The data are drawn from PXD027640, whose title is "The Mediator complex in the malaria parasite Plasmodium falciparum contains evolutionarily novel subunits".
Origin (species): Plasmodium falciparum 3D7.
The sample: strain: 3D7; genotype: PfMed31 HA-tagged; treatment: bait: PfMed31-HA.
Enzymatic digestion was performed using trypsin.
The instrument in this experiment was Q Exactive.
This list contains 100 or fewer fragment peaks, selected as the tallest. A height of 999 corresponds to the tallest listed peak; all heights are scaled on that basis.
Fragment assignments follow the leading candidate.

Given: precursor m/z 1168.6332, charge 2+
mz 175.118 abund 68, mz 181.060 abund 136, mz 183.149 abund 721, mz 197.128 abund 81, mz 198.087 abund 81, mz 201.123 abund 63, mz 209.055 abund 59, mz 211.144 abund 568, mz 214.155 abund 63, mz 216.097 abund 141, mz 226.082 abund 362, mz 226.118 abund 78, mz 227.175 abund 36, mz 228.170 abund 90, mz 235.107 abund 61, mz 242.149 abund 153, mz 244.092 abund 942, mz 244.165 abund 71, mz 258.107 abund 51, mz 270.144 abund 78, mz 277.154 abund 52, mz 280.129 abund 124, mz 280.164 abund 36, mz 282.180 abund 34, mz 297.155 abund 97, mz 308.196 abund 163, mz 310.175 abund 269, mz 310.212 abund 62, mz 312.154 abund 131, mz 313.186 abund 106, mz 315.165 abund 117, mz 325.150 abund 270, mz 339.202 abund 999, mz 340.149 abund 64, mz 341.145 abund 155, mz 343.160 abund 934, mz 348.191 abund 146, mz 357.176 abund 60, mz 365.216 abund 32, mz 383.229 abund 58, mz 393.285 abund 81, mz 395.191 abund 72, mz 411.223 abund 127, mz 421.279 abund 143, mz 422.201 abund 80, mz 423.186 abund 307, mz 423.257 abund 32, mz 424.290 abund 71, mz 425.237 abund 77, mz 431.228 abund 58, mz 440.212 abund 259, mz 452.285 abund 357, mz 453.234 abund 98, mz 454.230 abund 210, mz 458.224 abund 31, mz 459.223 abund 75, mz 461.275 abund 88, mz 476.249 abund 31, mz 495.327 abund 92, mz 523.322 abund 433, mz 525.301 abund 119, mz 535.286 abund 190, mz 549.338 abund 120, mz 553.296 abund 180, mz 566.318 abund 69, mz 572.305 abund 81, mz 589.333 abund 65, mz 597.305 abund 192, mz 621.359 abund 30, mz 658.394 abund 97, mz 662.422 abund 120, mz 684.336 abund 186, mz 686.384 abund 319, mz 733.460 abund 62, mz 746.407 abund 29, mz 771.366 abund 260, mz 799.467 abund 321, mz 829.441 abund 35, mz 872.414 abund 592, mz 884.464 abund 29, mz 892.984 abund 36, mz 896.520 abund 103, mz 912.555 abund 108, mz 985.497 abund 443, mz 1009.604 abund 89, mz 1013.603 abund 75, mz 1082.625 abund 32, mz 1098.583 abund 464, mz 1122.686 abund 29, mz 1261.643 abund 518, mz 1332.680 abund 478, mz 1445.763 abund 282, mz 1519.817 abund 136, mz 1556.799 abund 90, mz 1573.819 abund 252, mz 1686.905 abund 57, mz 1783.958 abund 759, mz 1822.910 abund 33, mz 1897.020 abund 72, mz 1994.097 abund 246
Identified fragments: y2 = 310.175, y3 = 423.257, y4 = 597.305, y5 = 684.336, y6 = 771.366, y7 = 872.414, y8 = 985.497, y9 = 1098.583, y10 = 1261.643, y11 = 1332.680, y12 = 1445.763, y13 = 1573.819, y14 = 1686.905, y15 = 1783.958, y17 = 1994.097, b2 = 244.092, b3 = 343.160, b4 = 440.212, b5 = 553.296, y13-17 = 1556.799, b2-18 = 226.082, b3-18 = 325.150, b4-18 = 422.201, b4-17 = 423.186, b5-18 = 535.286, b7-17 = 746.407, a2 = 216.097, a3 = 315.165, a5 = 525.301, internal-PL-28 = 183.149, internal-VP = 197.128, internal-PL = 211.144, internal-IQ-28 = 214.155, internal-LI = 227.175, internal-AY = 235.107, internal-IQ = 242.149, internal-YL = 277.154, internal-PLP = 308.196, internal-VPL = 310.212, internal-DVP = 312.154, internal-QLA = 313.186, internal-PIQ = 339.202, internal-LAY = 348.191, internal-PLPI = 421.279, internal-DVPL = 425.237, internal-LPIQ = 452.285, internal-LAYL = 461.275, internal-QLAY = 476.249, internal-PIQLA = 523.322, internal-PLPIQ = 549.338, internal-PLPIQL = 662.422, internal-PIQLAY = 686.384
Sequences that fit: {"QDVPLPIQLAYLITSSC[Propionamide]IYK": "90%"}
Elemental formula: C108H174N24O31S | Calculated monoisotopic mass: 2335.2498 Da | Error: +0.9 ppm | Intensity explained: 79% | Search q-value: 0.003 | From protein: Uncharacterized protein (PF3D7_1438600, Q8IL82) | Measured neutral mass: 2335.252 Da